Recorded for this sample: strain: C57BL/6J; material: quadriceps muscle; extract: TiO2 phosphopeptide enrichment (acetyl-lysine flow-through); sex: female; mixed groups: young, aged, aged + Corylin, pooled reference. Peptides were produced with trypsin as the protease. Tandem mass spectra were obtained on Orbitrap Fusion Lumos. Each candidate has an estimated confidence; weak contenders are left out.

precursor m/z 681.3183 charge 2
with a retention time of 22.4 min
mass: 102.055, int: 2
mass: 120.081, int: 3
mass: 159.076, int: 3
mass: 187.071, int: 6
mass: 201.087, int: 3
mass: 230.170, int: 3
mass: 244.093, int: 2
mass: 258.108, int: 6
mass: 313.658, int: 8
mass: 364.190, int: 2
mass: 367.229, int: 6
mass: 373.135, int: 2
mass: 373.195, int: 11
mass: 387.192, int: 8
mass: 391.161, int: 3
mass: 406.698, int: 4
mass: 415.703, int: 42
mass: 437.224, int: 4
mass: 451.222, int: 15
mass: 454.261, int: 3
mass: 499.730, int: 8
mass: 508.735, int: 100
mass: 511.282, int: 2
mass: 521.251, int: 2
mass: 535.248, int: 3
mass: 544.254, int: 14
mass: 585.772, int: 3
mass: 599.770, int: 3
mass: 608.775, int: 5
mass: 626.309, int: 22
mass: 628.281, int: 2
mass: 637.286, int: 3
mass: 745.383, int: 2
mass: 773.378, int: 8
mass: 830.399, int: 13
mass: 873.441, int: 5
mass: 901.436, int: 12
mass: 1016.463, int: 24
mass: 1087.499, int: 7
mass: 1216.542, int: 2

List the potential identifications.
(+229.16)-HSGDFGADAQGA, probability 99%

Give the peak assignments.
367.229: b1
454.261: b2
511.282: b3
626.309: b4
773.378: b5
830.399: b6
415.703: b6²⁺
901.436: b7
451.222: b7²⁺
1016.463: b8
508.735: b8²⁺
1087.499: b9
544.254: b9²⁺
258.108: y3-NH3
406.698: b6-H2O²⁺
499.730: b8-H2O²⁺
535.248: b9-H2O²⁺
599.770: b10-NH3²⁺
628.281: b11-NH3²⁺
745.383: a5
873.441: a7
159.076: internal AD-CO
187.071: internal AD
244.093: internal GAD
391.161: internal DFGA
120.081: imm F
230.170: tag ion

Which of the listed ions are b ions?
b1, b2, b3, b4, b5, b6, b7, b8 and b9.